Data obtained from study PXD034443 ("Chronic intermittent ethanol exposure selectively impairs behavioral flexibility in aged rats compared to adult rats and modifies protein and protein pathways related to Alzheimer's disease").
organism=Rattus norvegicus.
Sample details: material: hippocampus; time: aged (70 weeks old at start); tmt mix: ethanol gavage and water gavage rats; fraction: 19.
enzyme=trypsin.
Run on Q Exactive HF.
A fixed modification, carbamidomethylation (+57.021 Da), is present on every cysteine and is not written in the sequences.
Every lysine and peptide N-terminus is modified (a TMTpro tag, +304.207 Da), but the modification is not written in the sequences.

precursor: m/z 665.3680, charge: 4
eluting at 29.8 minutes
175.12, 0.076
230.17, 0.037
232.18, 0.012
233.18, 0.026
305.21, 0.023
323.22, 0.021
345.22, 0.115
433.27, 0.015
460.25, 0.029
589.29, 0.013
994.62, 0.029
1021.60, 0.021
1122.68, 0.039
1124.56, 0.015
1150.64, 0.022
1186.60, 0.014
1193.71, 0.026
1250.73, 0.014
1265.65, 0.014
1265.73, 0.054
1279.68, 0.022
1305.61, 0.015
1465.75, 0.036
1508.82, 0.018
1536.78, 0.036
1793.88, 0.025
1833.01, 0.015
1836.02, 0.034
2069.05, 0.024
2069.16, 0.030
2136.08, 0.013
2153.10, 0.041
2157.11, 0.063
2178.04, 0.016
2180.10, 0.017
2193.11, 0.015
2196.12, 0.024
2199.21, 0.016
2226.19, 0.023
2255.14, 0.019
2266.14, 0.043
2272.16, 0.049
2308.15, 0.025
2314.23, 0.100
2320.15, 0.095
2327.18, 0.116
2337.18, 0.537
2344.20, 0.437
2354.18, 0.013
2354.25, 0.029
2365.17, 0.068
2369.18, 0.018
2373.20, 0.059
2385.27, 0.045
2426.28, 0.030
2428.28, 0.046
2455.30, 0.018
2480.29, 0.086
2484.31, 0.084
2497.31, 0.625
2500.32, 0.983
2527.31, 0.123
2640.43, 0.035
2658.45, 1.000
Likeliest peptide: QKEQAGEEEKEDAVR
Confidence: probable, 90%
PTMs: only the fixed ones; Precursor mass error: -0.5 ppm; Bonds covered: 14 of 14; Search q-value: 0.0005; Observed mass: 2657.443 Da; Order taken from the database: none
Ions assigned: 175.12 [y(1) +R]; 345.22 [y(3) +AV]; 460.25 [y(4) +D]; 589.29 [y(5) +E]; 1021.60 [y(6) +K]; 1150.64 [y(7) +E]; 1279.68 [y(8) +E]; 1465.75 [y(10) +GE]; 1536.78 [y(11) +A]; 1793.88 [y(13) +EQ]; 2226.19 [y(14) +K]; 433.27 [b(1) +Q]; 994.62 [b(3) +KE]; 1122.68 [b(4) +Q]; 1193.71 [b(5) +A]; 1250.73 [b(6) +G]; 1508.82 [b(8) +EE]; 2199.21 [b(11) +EKE]; 2314.23 [b(12) +D]; 2385.27 [b(13) +A]; 2658.45 [p]; 305.21 [cleaved tag]